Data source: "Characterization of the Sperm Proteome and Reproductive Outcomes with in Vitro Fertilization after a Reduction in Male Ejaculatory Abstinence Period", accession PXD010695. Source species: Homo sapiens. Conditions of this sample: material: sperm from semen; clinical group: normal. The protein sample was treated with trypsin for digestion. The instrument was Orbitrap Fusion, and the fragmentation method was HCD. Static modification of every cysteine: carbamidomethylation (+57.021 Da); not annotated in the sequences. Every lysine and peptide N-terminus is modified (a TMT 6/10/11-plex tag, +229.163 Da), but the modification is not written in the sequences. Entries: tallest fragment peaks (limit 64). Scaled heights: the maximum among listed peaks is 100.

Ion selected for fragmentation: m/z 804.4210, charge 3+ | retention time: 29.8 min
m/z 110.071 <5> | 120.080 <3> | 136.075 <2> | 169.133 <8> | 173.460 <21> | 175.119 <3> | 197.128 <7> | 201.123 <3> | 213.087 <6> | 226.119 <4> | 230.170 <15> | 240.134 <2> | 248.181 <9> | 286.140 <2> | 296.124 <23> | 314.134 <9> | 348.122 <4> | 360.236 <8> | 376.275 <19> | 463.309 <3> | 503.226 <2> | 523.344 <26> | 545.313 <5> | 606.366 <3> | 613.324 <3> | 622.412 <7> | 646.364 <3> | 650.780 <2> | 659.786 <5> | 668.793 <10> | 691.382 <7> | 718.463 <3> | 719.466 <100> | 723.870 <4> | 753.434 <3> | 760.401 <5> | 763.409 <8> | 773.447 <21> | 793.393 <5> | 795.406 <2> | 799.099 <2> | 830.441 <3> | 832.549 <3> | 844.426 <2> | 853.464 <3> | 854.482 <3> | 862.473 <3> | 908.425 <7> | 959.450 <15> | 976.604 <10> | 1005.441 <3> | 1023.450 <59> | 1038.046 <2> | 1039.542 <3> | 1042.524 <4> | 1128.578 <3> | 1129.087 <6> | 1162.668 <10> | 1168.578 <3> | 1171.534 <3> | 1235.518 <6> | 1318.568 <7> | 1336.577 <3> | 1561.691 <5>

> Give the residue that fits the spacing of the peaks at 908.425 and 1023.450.
The spacing of 115.025 matches aspartate (D), whose residue mass is 115.027.

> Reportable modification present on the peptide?
Yes, list oxidation on M5.

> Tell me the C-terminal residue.
Lysine (K).

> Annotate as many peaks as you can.
376.28 [y1 +K], 523.34 [y2 +F], 622.41 [y3 +V], 719.47 [y4 +P], 360.24 [y4²⁺], 832.55 [y5 +I], 976.60 [y7 +GS], 545.31 [b3 +SLD], 646.36 [b4 +T], 793.39 [b5 +M(ox)], 908.43 [b6 +D], 1023.45 [b7 +D], 1336.58 [b10 +PDT], 844.43 [b6-CH4SO], 959.45 [b7-CH4SO], 1005.44 [b7-H2O], 1171.53 [b9-CH4SO], 1318.57 [b10-H2O], 1561.69 [b13-H2O], 169.13 [int PV-CO], 197.13 [int PV], 201.12 [int TV], 213.09 [int DP], 296.12 [int PDT-H2O], 314.13 [int PDT], 120.08 [imm. F], 230.17 [intact tag]

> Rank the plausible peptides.
SLDTM(ox)DDPDTVGSIPVFK, probability 0.99

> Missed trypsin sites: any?
No site was missed.

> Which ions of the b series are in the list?
b3, b4, b5, b6, b7 and b10.